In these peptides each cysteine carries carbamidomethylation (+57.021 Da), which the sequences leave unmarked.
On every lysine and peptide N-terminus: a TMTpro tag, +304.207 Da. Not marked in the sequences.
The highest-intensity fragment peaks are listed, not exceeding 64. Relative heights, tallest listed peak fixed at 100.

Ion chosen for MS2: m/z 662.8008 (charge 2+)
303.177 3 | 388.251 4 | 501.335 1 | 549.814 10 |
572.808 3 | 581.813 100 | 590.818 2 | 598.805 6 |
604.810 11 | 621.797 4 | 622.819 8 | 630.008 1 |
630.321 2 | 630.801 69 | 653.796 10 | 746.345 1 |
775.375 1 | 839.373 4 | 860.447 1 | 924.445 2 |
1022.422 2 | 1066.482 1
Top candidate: T[Phospho]LM[Oxidation]M[Oxidation]EQR, probability 90%
Mods: phosphorylation on T1, oxidation on M3 and oxidation on M4 | Molecular formula: C44[13C]7H91N12[15N]2O20PS2 | Error: -1.4 ppm | Matched intensity: 38%
Interpreted peaks: 303.177 (y2), 501.335 (b2-H3PO4), 630.801 (precursor-CH4SO++), 653.796 (precursor-H2O++), 746.345 (b3), 775.375 (y6-CH4SO), 839.373 (y6), 924.445 (b5-H3PO4), 1022.422 (b5)

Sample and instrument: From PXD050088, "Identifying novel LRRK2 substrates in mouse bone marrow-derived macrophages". The sample analysed here came from Mus musculus. The sample: material: bone marrow-derived macrophages. The digest was prepared with trypsin. Spectra were acquired by CID fragmentation; the instrument was Orbitrap Eclipse.